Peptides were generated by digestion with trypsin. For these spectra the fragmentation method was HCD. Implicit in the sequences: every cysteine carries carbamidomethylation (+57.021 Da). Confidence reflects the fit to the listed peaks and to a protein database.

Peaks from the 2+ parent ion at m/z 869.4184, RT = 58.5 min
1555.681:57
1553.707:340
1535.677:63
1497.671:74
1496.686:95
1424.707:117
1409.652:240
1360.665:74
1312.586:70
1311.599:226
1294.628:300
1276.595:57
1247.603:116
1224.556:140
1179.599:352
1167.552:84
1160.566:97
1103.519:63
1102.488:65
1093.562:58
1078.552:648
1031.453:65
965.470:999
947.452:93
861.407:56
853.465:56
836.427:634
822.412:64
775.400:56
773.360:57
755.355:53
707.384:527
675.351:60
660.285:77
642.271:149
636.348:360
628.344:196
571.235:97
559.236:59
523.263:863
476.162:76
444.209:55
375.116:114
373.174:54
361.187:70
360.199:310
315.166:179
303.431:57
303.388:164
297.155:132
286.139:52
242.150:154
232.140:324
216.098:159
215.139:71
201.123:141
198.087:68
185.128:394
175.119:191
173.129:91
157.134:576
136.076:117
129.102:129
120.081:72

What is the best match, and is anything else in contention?
1) ALGSDDTLEEAIYQGR - almost certain, 99%

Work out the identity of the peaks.
175.119 is y1, 232.140 is y2, 360.199 is y3, 523.263 is y4, 636.348 is y5, 707.384 is y6, 836.427 is y7, 965.470 is y8, 1078.552 is y9, 1179.599 is y10, 1294.628 is y11, 1409.652 is y12, 1496.686 is y13, 1553.707 is y14, 185.128 is b2, 242.150 is b3, 444.209 is b5, 559.236 is b6, 660.285 is b7, 1031.453 is b10, 1102.488 is b11, 947.452 is y8-H2O, 642.271 is b7-H2O, 755.355 is b8-H2O, 157.134 is a2, 215.139 is int TL, 373.174 is int LGSD, 375.116 is int GSDD, 136.076 is imm(Y)

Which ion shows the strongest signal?
m/z 965.470: y8, the last 8 residues (EEAIYQGR), charge 1+.

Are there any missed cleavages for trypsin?
There are none.